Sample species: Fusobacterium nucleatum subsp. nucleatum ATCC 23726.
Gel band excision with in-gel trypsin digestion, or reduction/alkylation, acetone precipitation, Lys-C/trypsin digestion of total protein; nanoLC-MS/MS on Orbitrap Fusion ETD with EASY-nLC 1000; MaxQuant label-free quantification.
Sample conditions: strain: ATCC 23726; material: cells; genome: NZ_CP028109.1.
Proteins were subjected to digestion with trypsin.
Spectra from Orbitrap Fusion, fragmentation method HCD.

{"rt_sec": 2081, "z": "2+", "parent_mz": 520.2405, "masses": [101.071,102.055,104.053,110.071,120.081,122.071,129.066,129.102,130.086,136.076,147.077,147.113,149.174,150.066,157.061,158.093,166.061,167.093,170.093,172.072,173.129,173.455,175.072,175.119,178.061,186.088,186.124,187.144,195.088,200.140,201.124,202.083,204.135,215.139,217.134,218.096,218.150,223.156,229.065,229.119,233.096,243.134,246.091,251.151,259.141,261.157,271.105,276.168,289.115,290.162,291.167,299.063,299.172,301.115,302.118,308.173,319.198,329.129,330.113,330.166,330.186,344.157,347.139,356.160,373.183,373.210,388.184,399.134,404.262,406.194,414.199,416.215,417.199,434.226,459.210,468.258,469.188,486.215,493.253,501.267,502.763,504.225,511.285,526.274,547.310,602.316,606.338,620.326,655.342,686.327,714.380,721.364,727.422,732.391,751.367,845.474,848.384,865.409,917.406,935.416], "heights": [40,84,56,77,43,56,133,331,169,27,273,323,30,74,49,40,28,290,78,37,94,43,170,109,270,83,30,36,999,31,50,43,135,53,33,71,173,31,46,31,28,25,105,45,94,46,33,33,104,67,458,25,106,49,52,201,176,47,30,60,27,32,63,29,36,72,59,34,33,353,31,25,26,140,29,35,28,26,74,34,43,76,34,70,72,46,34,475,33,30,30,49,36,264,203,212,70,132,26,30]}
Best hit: SSNMTLDSGK
Est. probability: 0.99
Elemental formula: C40H70N12O18S
Calculated mass: 1038.4652 Da
Intensity explained: 38%
Bond coverage: 7 of 9
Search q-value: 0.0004
Protein: Autotransporter beta-domain protein (HMPREF0397_1159, D5RD74)
Location: 960-969
Taxon: Fusobacterium nucleatum
Residues whose order the peaks leave open: T5-L6
Explained peaks: imm M = 104.053, y1-H2O = 129.102, y1-NH3 = 130.086, a2 = 147.077, y1 = 147.113, b2-H2O = 157.061, b2 = 175.072, y2-H2O = 186.124, y2 = 204.135, b3-H2O = 271.105, b3 = 289.115, y3 = 291.167, int NMT-H2O = 329.129, int TLD = 330.166, int NMT = 347.139, y4-H2O = 388.184, y4 = 406.194, int TLDS = 417.199, y5-H2O = 501.267, y6-H2O = 602.316, y6 = 620.326, y7 = 751.367, y8-NH3 = 848.384, y8 = 865.409, y9-NH3 = 935.416